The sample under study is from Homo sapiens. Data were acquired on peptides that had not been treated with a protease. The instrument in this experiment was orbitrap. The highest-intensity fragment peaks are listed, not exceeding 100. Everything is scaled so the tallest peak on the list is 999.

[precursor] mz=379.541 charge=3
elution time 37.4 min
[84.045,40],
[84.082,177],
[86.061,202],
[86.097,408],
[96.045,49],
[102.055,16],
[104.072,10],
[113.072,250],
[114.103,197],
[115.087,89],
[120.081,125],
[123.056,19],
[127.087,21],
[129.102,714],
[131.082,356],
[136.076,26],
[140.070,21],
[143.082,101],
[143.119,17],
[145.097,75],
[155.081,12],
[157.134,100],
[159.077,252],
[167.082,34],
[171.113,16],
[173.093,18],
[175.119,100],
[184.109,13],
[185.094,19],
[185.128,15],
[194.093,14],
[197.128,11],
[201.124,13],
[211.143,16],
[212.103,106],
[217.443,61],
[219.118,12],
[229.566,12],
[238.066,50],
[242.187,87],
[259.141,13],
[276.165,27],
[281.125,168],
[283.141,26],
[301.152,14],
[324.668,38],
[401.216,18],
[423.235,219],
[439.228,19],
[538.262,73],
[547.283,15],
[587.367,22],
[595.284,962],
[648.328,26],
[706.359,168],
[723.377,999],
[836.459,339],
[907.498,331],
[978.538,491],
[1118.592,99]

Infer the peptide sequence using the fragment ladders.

From precursor m/z 379.541 and charge 3+, the neutral mass comes to 1135.601 Da.

For the y series, read from the C-terminus and start from water plus a proton (19.018):
y1 175.119: +156.101 = R
y2 276.165: +101.046 = T
y3 423.235: +147.070 = F
y4 538.262: +115.027 = D
y5 595.284: +57.022 = G
y6 723.377: +128.093 = K
y7 836.459: +113.082 = L/I
y8 907.498: +71.039 = A
y9 978.538: +71.040 = A
Intact peptide (MH+) less the final y ion: 158.07 = a mass that would fit A + S, or G + T

We read the b series from the N-terminus, starting from a proton (1.007):
b2 159.077: +158.070 = a mass that would fit A + S, or G + T
b4 301.152: +142.075 = maybe A + A

Combined: {158.070}AALKGDFTR. These steps give only the mass of each gap. I and L are not distinguished.

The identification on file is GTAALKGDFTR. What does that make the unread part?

The gap of 158.070 is GT, calculated 158.069.
Calculated mass 1135.599 Da; observed 1135.601 Da.

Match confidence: near certain
Fragment ions:
723.377 y6+
595.284 y5+
978.538 y9+
86.097 imm. L/I
131.082 a2+
836.459 y7+
907.498 y8+
159.077 b2+
423.235 y3+
84.082 imm. K-NH3
120.081 imm. F
212.103 b3-H2O+
143.082 internal AA
175.119 y1+
157.134 internal AL-CO
115.087 internal AA-CO
242.187 internal LK
145.097 internal TA-CO
538.262 y4+
276.165 y2+
283.141 b4-H2O+
173.093 internal TA
185.128 internal AL
301.152 b4+
259.141 y2-NH3+
155.081 internal TA-H2O